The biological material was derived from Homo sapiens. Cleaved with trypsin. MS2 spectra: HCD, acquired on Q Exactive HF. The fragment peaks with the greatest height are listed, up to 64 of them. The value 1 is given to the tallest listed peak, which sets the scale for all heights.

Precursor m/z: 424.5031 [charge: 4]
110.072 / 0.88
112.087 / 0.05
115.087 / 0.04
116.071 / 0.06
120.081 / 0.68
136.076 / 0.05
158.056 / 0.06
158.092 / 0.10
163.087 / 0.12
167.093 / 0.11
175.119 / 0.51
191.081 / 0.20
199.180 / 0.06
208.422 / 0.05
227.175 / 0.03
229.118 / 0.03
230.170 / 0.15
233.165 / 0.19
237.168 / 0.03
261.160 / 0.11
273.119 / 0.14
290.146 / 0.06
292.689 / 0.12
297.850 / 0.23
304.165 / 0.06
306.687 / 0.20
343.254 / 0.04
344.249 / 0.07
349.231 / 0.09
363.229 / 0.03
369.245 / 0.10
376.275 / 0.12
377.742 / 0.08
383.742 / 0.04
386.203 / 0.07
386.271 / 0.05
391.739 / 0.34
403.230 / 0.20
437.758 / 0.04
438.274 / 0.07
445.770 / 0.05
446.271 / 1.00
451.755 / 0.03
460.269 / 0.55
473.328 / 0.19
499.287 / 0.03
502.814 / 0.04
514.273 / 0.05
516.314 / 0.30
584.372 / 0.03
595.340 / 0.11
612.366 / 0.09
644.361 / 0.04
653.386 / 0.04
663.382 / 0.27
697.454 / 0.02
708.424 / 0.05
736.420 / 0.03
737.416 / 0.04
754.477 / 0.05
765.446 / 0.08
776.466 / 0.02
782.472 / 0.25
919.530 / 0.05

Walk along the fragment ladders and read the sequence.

Taking the precursor at m/z 424.5031 with its charge of 4+, we get a neutral mass of 1693.983 Da.

y ions read from the C-terminal end; the starting point is water plus a proton (19.018):
y1 175.119: +156.101 = R
y2 290.146: +115.027 = D
y3 403.230: +113.084 = L/I
y4 516.314: +113.084 = L/I
y5 663.382: +147.068 = F
y6 776.466: +113.084 = L/I
From the last y ion up to MH+: 918.52 = a gap that this step does not resolve

b series read N-terminus first; origin at a proton (1.007):
b1 386.271: +385.264 = R with the terminal +229.16
b3 612.366: +226.095 = possibly E + P (order not shown)
b5 782.472: +170.106 = possibly A + V, or G + L/I (order not shown)
b6 919.530: +137.058 = H

Combined: (+229.16)-R[gap 226.095][gap 170.106]HLFLLDR. These steps give only the mass of each gap. Read L as L or I.

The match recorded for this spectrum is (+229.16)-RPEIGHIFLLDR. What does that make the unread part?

The gap of 226.095 is PE, calculated 226.095.
The gap of 170.106 is IG, calculated 170.106.
The peptide's calculated mass is 1693.983 Da.

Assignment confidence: 0.99
Identified fragments:
110.072 imm H
112.087 imm R-NH3
120.081 imm F
158.092 y(1)-NH3
175.119 y(1)
199.180 internal-LL-CO
227.175 internal-LL
229.118 internal-LD
230.170 tag ion
233.165 internal-IF-CO
261.160 internal-IF
273.119 y(2)-NH3
290.146 y(2)
306.687 b(3) 2+
363.229 b(4) 2+
386.203 y(3)-NH3
386.271 b(1)
391.739 b(5) 2+
403.230 y(3)
451.755 b(6)-NH3 2+
460.269 b(6) 2+
499.287 y(4)-NH3
516.314 y(4)
584.372 a(3)
595.340 b(3)-NH3
612.366 b(3)
663.382 y(5)
708.424 b(4)-NH3
754.477 a(5)
765.446 b(5)-NH3
776.466 y(6)
782.472 b(5)
919.530 b(6)